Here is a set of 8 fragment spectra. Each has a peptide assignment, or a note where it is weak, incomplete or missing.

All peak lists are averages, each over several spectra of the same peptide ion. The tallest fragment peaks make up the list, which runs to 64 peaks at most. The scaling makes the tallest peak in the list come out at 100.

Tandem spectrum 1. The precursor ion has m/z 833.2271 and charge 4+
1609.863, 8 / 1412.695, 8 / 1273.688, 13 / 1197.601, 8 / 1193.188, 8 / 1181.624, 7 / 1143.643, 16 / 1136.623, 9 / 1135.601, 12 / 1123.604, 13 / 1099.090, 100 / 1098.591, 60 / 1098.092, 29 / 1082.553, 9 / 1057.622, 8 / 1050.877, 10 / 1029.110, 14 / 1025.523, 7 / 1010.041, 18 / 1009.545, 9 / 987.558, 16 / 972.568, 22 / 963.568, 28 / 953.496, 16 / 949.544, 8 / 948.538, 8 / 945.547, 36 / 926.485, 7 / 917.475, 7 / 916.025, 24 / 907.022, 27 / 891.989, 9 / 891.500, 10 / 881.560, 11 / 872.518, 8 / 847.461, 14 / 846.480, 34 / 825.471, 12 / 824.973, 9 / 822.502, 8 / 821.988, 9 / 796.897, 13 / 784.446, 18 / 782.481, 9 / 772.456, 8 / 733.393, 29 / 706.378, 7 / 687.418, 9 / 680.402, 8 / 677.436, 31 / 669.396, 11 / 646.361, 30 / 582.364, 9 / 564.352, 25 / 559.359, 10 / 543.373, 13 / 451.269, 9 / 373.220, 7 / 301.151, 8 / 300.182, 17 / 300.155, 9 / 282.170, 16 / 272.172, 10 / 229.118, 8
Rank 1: TVLHLIPSGILRENVTSIIGN[+0.9840]GVVLSPAALM[+15.9949]K (0.90)
Theoretical neutral mass: 3328.8792 Da; Explained intensity: 42%; Taxon: Escherichia coli
Explained peaks: 646.361 = y6+ | 733.393 = y7+ | 846.480 = y8+ | 945.547 = y9+ | 1273.688 = y13+ | 451.269 = b4+ | 564.352 = b5+ | 677.436 = b6+ | 772.456 = b14++ | 821.988 = b15++ | 872.518 = b16++ | 916.025 = b17++ | 972.568 = b18++ | 1029.110 = b19++ | 1057.622 = b20++ | 1143.643 = b22++ | 1193.188 = b23++ | 582.364 = y6-CH4SO+ | 669.396 = y7-CH4SO+ | 782.481 = y8-CH4SO+ | 881.560 = y9-CH4SO+ | 907.022 = b17-H2O++ | 963.568 = b18-H2O++ | 822.502 = b15++ isotope

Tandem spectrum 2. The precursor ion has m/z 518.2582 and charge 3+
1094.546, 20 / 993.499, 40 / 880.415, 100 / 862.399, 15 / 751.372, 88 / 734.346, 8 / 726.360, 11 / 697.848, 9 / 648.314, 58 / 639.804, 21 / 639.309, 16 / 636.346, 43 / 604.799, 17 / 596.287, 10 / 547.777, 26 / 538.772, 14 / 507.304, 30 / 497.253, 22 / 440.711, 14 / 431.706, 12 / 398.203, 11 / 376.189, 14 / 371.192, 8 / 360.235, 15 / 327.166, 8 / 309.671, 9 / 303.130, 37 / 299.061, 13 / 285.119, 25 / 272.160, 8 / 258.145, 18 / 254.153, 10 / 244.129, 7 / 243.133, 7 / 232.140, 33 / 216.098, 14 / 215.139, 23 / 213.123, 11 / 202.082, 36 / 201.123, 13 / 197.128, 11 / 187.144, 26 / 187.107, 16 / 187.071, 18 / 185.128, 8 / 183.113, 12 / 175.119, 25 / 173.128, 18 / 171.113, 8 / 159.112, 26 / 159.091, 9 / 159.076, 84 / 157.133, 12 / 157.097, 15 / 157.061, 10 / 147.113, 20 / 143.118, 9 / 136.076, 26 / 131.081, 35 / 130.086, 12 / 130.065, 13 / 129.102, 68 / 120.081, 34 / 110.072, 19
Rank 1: TGVSNTLEN[+0.9840]EFKGR (0.99)
Theoretical neutral mass: 1551.7529 Da; Explained intensity: 82%; Taxon: Escherichia coli
Explained peaks: 175.119 = y1+ | 232.140 = y2+ | 360.235 = y3+ | 507.304 = y4+ | 254.153 = y4++ | 636.346 = y5+ | 751.372 = y6+ | 376.189 = y6++ | 880.415 = y7+ | 440.711 = y7++ | 993.499 = y8+ | 497.253 = y8++ | 1094.546 = y9+ | 547.777 = y9++ | 604.799 = y10++ | 648.314 = y11++ | 697.848 = y12++ | 726.360 = y13++ | 159.076 = b2+ | 258.145 = b3+ | 309.671 = y5-H2O++ | 734.346 = y6-NH3+ | 862.399 = y7-H2O+ | 431.706 = y7-H2O++ | 538.772 = y9-H2O++ | 596.287 = y10-NH3++ | 639.309 = y11-H2O++ | 639.804 = y11-NH3++ | 327.166 = b4-H2O+ | 131.081 = a2+ | 129.102 = GV-CO internal | 157.097 = GV internal | 159.112 = VS-CO internal | 187.107 = VS internal | 187.144 = TL-CO internal | 197.128 = TL-H2O internal | 202.082 = SN internal | 215.139 = TL internal | 216.098 = NT internal | 243.133 = LE internal | 244.129 = GVS internal | 285.119 = SNT-H2O internal | 303.130 = SNT internal | 120.081 = immonium F

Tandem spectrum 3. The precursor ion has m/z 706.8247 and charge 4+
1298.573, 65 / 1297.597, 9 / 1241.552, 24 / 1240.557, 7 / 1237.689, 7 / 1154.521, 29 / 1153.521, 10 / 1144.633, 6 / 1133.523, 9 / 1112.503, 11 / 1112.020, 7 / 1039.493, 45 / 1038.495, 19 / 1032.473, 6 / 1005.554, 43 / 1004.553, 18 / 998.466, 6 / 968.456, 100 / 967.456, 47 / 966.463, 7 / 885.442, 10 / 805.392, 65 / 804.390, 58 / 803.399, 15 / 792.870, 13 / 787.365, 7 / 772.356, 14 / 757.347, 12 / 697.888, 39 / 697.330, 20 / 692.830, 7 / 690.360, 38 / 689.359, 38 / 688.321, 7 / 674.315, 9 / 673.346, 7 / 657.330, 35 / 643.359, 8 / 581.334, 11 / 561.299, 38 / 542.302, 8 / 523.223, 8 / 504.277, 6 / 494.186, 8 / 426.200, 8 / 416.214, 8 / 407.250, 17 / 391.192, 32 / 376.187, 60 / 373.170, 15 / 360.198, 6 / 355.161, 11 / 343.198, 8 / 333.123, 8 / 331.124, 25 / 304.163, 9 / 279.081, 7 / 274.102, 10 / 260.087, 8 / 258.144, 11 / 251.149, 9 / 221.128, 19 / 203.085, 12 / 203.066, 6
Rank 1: TFDTHPEGLNQAEVESAREQHGEN[+0.9840]K (0.90)
Theoretical neutral mass: 2823.2696 Da; Explained intensity: 11%; Taxon: Escherichia coli
Explained peaks: 391.192 = y3+ | 692.830 = y12++ | 757.347 = y13++ | 792.870 = y14++ | 1112.020 = y20++ | 787.365 = y21+++ | 998.466 = b9+ | 1112.503 = b10+ | 1240.557 = b11+ | 373.170 = y3-H2O+ | 221.128 = a2+

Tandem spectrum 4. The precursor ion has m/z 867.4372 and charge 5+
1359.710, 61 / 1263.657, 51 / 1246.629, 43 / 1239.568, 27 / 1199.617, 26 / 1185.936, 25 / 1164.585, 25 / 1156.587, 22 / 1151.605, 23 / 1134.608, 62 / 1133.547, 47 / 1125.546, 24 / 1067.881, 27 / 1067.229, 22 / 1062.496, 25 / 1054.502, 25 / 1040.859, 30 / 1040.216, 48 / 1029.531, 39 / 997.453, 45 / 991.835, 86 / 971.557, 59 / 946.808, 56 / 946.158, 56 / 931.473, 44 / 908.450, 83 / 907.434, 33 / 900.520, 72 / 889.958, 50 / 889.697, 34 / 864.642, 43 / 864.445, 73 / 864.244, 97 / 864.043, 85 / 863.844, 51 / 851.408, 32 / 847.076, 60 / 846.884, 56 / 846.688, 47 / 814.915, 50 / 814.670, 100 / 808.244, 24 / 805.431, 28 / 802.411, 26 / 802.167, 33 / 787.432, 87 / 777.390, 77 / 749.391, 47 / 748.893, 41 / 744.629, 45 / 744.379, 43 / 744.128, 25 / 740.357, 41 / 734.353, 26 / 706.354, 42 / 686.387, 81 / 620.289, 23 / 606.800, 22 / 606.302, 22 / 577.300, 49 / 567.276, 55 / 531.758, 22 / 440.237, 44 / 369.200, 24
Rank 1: SRGIYEAPGMALLHIAYERLLTGIHN[+0.9840]EDTIEQYHAHGR (0.90)
Theoretical neutral mass: 4332.1498 Da; Explained intensity: 37%; Taxon: Escherichia coli
Explained peaks: 369.200 = y3+ | 440.237 = y4+ | 740.357 = y6+ | 997.453 = y8+ | 606.302 = y10++ | 706.354 = b6+ | 777.390 = b7+ | 931.473 = b9+ | 1062.496 = b10+ | 531.758 = b10++ | 1133.547 = b11+ | 567.276 = b11++ | 1246.629 = b12+ | 1359.710 = b13+ | 748.893 = b14++ | 805.431 = b15++ | 749.391 = a7+ | 863.844 = parent-H2O^5 | 864.043 = parent-NH3^5 | 606.800 = y10++ isotope | 864.244 = parent-NH3^5 isotope | 864.445 = parent-NH3^5 2nd isotope | 864.642 = parent-NH3^5 3rd isotope

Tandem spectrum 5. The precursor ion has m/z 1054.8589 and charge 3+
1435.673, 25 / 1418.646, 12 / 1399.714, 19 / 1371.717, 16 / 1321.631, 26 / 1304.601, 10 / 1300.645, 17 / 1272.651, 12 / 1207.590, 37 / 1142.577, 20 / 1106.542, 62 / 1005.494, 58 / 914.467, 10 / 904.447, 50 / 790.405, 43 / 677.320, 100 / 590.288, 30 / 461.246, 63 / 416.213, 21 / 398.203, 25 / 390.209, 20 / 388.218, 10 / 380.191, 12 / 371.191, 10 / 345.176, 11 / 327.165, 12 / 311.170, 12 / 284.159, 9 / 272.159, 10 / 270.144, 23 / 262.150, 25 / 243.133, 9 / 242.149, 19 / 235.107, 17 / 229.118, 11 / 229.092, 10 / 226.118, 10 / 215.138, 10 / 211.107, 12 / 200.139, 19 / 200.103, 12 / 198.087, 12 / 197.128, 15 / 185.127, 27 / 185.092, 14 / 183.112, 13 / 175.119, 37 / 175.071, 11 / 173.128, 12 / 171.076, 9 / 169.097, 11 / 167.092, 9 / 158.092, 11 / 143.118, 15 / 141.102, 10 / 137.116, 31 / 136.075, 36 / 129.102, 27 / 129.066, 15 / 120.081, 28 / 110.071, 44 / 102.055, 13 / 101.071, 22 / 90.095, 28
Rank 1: SSLGAVQN[+0.9840]RLDSAVTNLNNTTTNLSEAQSR (0.98)
Theoretical neutral mass: 3161.5549 Da; Explained intensity: 67%; Taxon: Escherichia coli
Explained peaks: 175.119 = y1+ | 262.150 = y2+ | 390.209 = y3+ | 461.246 = y4+ | 590.288 = y5+ | 677.320 = y6+ | 790.405 = y7+ | 904.447 = y8+ | 1005.494 = y9+ | 1106.542 = y10+ | 1207.590 = y11+ | 1321.631 = y12+ | 1435.673 = y13+ | 175.071 = b2+ | 345.176 = b4+ | 416.213 = b5+ | 914.467 = b9+ | 1142.577 = b11+ | 1300.645 = b13+ | 1399.714 = b14+ | 158.092 = y1-NH3+ | 1304.601 = y12-NH3+ | 1418.646 = y13-NH3+ | 270.144 = b3-H2O+ | 327.165 = b4-H2O+ | 398.203 = b5-H2O+ | 388.218 = a5+ | 1272.651 = a13+ | 1371.717 = a14+ | 129.066 = GA internal | 200.103 = AQ internal | 229.092 = NN internal | 229.118 = LD internal | 242.149 = LGA internal | 272.159 = AVT internal | 101.071 = immonium Q | 102.055 = immonium E

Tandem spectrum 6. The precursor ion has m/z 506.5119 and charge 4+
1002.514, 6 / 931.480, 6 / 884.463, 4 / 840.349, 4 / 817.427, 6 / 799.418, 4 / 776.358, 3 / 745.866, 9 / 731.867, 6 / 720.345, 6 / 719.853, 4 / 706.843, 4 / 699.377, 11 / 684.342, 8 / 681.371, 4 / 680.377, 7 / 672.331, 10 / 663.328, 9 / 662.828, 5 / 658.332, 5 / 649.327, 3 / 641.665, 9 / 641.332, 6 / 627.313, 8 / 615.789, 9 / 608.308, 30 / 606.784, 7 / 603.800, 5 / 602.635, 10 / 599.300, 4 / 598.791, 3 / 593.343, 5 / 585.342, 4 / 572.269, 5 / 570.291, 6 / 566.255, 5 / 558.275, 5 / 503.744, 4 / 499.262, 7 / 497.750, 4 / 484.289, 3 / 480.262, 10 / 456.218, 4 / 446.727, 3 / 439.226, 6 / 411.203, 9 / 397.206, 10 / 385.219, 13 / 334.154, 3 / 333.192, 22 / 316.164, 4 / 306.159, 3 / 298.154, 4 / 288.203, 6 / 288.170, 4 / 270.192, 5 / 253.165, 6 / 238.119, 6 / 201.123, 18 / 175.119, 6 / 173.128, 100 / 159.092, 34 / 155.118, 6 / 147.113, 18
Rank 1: TVLRN[+0.9840]NAGGHANHSLFWK (0.75) / TVLRNN[+0.9840]AGGHANHSLFWK (0.25)
The site of the modification is ambiguous.
Taxon: Escherichia coli
Explained peaks under the best match: 147.113 = y1+ | 333.192 = y2+ | 480.262 = y3+ | 593.343 = y4+ | 680.377 = y5+ | 817.427 = y6+ | 931.480 = y7+ | 1002.514 = y8+ | 570.291 = y9++ | 627.313 = y11++ | 662.828 = y12++ | 719.853 = y13++ | 608.308 = y16+++ | 641.332 = y17+++ | 201.123 = b2+ | 585.342 = b5+ | 699.377 = b6+ | 884.463 = b9+ | 603.800 = b12++ | 672.331 = b13++ | 316.164 = y2-NH3+ | 799.418 = y6-H2O+ | 681.371 = b6-H2O+ | 706.843 = b14-H2O++ | 173.128 = a2+ | 270.192 = LR internal | 306.159 = FW-CO internal | 334.154 = FW internal | 385.219 = LRN[+0.9840] internal | 484.289 = VLRN[+0.9840] internal | 499.262 = LRN[+0.9840]N internal | 159.092 = immonium W | 641.665 = y17+++ isotope | 720.345 = y13++ isotope

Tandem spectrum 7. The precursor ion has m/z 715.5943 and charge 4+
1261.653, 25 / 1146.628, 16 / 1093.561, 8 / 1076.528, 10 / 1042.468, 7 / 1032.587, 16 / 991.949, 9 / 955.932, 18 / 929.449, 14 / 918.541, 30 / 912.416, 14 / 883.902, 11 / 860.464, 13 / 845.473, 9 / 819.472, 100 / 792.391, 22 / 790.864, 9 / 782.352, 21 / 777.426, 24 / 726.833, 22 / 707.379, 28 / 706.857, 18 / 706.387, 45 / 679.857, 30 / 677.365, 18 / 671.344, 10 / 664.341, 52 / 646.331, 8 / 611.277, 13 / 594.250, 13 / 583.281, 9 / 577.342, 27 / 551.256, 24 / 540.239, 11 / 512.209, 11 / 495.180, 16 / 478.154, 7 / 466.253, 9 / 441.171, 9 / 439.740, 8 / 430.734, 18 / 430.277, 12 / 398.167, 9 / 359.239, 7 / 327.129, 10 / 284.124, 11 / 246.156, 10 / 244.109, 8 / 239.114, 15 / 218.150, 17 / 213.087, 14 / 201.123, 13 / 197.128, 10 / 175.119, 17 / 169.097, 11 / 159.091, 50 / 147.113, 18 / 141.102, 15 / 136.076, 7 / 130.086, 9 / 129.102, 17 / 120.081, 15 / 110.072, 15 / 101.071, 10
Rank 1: THGPSALLTASGWQSTGMFHN[+0.9840]ASGMLAK (0.99)
Theoretical neutral mass: 2858.3480 Da; Explained intensity: 46%; Taxon: Escherichia coli
Explained peaks: 147.113 = y1+ | 218.150 = y2+ | 677.365 = y7+ | 792.391 = y8+ | 929.449 = y9+ | 1076.528 = y10+ | 726.833 = y14++ | 790.864 = y15++ | 883.902 = y16++ | 912.416 = y17++ | 955.932 = y18++ | 239.114 = b2+ | 551.256 = b6+ | 664.341 = b7+ | 777.426 = b8+ | 439.740 = b9++ | 1093.561 = b12+ | 129.102 = y1-H2O+ | 130.086 = y1-NH3+ | 201.123 = y2-NH3+ | 782.352 = y15-NH3++ | 646.331 = b7-H2O+ | 860.464 = b9-H2O+ | 430.734 = b9-H2O++ | 466.253 = b10-H2O++ | 244.109 = GW internal | 101.071 = immonium Q | 110.072 = immonium H | 120.081 = immonium F | 159.091 = immonium W

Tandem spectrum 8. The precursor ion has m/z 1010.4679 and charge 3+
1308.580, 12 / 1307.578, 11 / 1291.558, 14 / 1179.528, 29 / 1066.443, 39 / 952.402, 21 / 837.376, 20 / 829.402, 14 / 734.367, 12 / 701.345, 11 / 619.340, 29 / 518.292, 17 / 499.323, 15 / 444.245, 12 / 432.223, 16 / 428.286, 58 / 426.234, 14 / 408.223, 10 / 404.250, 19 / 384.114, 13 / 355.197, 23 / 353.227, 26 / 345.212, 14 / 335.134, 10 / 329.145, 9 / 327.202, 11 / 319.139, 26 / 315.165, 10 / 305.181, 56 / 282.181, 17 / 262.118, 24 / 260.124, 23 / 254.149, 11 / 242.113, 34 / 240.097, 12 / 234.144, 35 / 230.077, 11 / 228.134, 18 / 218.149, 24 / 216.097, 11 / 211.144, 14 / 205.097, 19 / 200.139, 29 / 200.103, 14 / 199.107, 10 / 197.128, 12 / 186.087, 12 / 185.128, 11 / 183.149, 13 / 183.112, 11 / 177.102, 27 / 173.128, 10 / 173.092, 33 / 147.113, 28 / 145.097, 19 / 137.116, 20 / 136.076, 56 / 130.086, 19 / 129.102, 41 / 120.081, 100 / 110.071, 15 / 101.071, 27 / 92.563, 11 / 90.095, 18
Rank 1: TASLAQEGATSSAVGFN[+0.9840]IQLN[+0.9840]DCDTTVADK (0.60) / another sequence or form (0.40)
Explained peaks: 147.113 = y1+ | 173.092 = b2+ | 260.124 = b3+ | 444.245 = b5+ | 701.345 = b7+ | 829.402 = b9+ | 129.102 = y1-H2O+ | 130.086 = y1-NH3+ | 315.165 = y3-H2O+ | 242.113 = b3-H2O+ | 355.197 = b4-H2O+ | 426.234 = b5-H2O+ | 145.097 = a2+ | 228.134 = AVG internal | 329.145 = AQE internal | 101.071 = immonium Q | 120.081 = immonium F

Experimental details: Organism(s): Escherichia coli. Peptide fragmentation: HCD.